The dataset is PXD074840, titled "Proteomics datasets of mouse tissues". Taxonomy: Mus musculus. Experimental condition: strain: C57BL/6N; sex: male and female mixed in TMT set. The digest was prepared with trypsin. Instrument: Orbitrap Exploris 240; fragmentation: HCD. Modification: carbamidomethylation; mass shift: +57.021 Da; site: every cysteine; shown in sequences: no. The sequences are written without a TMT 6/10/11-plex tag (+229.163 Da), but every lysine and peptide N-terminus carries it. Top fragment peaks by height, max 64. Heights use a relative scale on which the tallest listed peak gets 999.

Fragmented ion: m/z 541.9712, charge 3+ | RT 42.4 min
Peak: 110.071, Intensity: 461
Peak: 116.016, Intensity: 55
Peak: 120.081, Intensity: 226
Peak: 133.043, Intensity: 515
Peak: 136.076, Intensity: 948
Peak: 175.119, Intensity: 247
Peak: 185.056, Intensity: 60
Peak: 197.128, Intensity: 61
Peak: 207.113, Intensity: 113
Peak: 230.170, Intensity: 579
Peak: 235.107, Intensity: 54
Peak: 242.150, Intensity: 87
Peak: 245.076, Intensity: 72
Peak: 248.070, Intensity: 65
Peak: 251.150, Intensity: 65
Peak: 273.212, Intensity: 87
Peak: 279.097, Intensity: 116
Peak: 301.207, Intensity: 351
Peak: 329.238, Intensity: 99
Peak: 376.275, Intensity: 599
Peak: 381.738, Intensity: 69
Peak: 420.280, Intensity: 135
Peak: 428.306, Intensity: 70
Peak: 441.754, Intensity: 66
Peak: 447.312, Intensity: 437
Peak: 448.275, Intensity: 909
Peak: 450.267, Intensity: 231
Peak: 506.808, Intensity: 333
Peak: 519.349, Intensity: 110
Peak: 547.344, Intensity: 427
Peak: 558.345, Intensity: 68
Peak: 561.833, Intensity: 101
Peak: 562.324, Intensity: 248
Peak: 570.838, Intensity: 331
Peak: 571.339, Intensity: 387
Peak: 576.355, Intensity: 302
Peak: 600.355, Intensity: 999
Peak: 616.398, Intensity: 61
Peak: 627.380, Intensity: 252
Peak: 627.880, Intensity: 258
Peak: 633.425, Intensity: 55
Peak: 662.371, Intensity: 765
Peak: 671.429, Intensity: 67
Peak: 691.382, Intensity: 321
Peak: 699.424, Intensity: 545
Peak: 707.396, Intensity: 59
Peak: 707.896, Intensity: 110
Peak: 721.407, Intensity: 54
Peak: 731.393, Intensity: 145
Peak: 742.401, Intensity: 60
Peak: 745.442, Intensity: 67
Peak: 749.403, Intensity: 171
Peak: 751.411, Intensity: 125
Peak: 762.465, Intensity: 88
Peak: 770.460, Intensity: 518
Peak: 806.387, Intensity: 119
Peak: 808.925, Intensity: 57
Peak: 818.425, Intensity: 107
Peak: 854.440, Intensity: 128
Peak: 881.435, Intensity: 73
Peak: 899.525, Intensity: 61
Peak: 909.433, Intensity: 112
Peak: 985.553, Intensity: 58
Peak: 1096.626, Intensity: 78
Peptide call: VVGDVAYDEAK (confidence 99%)
Chemical formula: C67[13C]8H120N14[15N]2O23
Calculated mass: 1622.8921 Da
Error: -0.2 ppm
Intensity explained: 39%
From protein: C-1-tetrahydrofolate synthase, cytoplasmic (Mthfd1, Q922D8)
Order taken from the database: G3-D4
Peak labels:
y1 376.275
y2 447.312
y3 576.355
y4 691.382
y5 854.440
b1 329.238
b2 428.306
b4 600.355
b5 699.424
b6 770.460
y3-H2O 558.345
a5 671.429
Imm-Y 136.076
whole tag 230.170
Apparently also in the isolation window: AFVDSCLQLHETKR [z=4] - y1 175.119, b2 448.275, b3 547.344, y3 633.425, b4 662.371, b5 749.403, y4 762.465, y5 899.525, b6 909.433